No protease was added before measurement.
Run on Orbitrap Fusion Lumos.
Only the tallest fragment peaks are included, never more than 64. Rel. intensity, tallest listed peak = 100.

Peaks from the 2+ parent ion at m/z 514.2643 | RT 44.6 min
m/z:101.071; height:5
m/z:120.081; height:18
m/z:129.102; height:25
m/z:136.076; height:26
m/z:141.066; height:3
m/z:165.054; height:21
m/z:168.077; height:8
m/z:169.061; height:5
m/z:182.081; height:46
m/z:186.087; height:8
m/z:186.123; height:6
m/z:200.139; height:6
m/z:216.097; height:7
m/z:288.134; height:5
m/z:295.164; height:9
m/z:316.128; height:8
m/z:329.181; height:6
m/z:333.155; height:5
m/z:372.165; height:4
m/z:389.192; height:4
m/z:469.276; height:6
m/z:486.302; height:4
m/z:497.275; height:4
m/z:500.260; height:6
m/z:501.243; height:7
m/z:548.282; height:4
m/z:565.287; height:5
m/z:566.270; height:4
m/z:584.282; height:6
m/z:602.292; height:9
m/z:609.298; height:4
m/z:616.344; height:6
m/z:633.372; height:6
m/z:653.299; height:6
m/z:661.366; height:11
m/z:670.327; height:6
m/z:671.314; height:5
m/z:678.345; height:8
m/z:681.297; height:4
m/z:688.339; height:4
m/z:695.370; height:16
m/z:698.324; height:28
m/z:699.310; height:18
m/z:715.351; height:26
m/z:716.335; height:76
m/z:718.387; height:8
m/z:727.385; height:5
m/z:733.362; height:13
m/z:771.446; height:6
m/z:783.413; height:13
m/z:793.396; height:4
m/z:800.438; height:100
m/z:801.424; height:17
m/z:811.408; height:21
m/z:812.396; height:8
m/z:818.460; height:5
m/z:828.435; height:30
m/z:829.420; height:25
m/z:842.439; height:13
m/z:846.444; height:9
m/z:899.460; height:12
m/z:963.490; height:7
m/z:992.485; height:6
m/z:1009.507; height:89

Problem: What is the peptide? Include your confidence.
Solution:
#1 QGFGKTNIY 99%

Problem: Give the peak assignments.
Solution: 716.335 = b_7-NH3, 182.081 = y_1, 828.435 = b_8-H2O, 715.351 = b_7-H2O, 136.076 = imm. Y, 829.420 = b_8-NH3, 120.081 = imm. F, 695.370 = y_6, 842.439 = y_7, 733.362 = b_7, 899.460 = y_8, 602.292 = b_6-NH3, 846.444 = b_8, 295.164 = y_2, 678.345 = y_6-NH3, 168.077 = b_2-H2O, 186.087 = b_2, 316.128 = b_3-NH3, 216.097 = int. TN, 501.243 = b_5-NH3, 500.260 = b_5-H2O, 329.181 = int. TNI, 186.123 = int. GK, 101.071 = a_1, 333.155 = b_3, 169.061 = b_2-NH3, 372.165 = b_4-H2O